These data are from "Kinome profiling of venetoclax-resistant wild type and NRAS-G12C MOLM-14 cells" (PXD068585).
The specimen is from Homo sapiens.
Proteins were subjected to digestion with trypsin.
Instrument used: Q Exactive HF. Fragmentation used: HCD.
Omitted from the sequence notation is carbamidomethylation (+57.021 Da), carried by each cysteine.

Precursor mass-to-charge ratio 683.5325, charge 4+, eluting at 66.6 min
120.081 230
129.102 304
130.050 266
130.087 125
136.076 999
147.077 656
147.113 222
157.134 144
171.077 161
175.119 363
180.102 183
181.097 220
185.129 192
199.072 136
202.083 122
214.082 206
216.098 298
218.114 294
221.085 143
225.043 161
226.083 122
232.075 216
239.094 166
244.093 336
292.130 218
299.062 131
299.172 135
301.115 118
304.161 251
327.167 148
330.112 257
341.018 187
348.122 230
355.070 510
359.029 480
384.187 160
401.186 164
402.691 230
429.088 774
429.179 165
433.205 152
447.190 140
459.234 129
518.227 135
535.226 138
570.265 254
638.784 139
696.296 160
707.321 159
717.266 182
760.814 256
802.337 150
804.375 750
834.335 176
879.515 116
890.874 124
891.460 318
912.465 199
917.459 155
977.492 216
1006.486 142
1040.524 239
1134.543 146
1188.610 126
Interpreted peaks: 175.119 = y1; 304.161 = y2; 433.205 = y3; 570.265 = y4; 707.321 = y5; 804.375 = y6; 402.691 = y6^2; 917.459 = y7; 459.234 = y7^2; 638.784 = y10^2; 696.296 = y11^2; 760.814 = y12^2; 834.335 = y13^2; 890.874 = y14^2; 244.093 = b2; 717.266 = b6; 802.337 = y13-CH4SO^2; 226.083 = b2-H2O; 216.098 = a2; 136.076 = immonium Y
Leading candidate: NETEDQYALM(ox)EDEDDLPHHEER
Estimated probability: 99%
Modifications: oxidation on M10
Precursor error: +0.8 ppm
Bond coverage: 14 of 21
Source protein: Phosphatidylinositol 3-kinase regulatory subunit beta (PIK3R2, O00459)
Protein's organism: Homo sapiens
Residues the ladder does not order: N1-E2, T3-Q6, Y7-A8, E13-D15